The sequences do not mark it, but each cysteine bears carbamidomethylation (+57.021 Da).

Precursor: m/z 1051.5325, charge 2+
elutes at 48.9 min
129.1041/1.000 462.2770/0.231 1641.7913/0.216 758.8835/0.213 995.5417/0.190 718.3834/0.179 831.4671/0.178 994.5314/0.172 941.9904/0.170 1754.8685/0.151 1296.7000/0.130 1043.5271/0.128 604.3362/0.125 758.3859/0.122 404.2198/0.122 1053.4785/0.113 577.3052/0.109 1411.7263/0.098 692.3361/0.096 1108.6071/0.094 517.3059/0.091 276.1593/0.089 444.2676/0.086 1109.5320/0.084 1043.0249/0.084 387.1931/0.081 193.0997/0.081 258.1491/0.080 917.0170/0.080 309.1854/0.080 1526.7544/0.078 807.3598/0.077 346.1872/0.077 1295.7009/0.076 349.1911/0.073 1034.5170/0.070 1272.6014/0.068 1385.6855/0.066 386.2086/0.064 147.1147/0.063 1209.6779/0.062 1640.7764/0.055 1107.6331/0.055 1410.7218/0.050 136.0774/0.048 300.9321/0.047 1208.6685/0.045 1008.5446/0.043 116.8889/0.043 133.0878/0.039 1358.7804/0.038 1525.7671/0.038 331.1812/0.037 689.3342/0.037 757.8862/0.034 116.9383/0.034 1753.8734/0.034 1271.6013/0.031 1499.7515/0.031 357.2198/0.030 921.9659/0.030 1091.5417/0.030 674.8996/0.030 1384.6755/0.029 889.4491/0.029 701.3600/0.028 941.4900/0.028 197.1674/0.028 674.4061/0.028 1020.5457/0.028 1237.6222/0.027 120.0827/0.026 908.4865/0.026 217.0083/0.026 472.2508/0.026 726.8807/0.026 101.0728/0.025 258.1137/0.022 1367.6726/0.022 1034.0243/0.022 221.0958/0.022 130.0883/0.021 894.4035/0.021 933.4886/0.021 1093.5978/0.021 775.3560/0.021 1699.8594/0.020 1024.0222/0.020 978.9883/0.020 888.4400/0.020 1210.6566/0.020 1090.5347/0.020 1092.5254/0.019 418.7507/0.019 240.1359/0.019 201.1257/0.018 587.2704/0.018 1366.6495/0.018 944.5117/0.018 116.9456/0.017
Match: GYKLDDDSTLYLNSLQEK
Conf.: 99%
Mods: none
Formula: C92H144N22O34
Calculated monoisotopic mass: 2101.0215 Da
Explained intensity: 57%
Bonds covered: 15 of 17
Taxon: Carnobacterium maltaromaticum
Assigned peaks:
- Q immonium, 101.07
- y1-H2O, 129.10
- y1-NH3, 130.09
- Y immonium, 136.08
- y1, 147.11
- a2, 193.10
- b2, 221.10
- y2-H2O, 258.15
- y2, 276.16
- b3-H2O, 331.18
- b3, 349.19
- int KLD, 357.22
- y3-H2O, 386.21
- y3-NH3, 387.19
- y3, 404.22
- b4-H2O, 444.27
- b4, 462.28
- y4, 517.31
- b5, 577.31
- y5, 604.34
- b6, 692.34
- y6-NH3, 701.36
- y6, 718.38
- b7, 807.36
- y7, 831.47
- b8, 894.40
- y16²⁺, 941.49
- y8, 994.53
- y8 M+1, 995.54
- parent-NH3²⁺, 1043.02
- parent-NH3²⁺ M+1, 1043.53
- y10, 1208.67
- y10 M+1, 1209.68
- b11, 1271.60
- y11, 1295.70
- b12, 1384.68
- y12, 1410.72
- y13, 1525.77
- y14, 1640.78
- y15, 1753.87

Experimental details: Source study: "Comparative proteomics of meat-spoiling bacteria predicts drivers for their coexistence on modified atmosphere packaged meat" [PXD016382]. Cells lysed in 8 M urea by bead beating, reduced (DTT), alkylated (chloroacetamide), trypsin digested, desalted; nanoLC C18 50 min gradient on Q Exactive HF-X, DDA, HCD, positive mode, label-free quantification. Conditions of this sample: material: bacterial cells; medium: meat simulation medium; time: exponential growth phase. Peptides were produced with trypsin as the protease. Fragmentation: HCD; instrument: Q Exactive HF-X.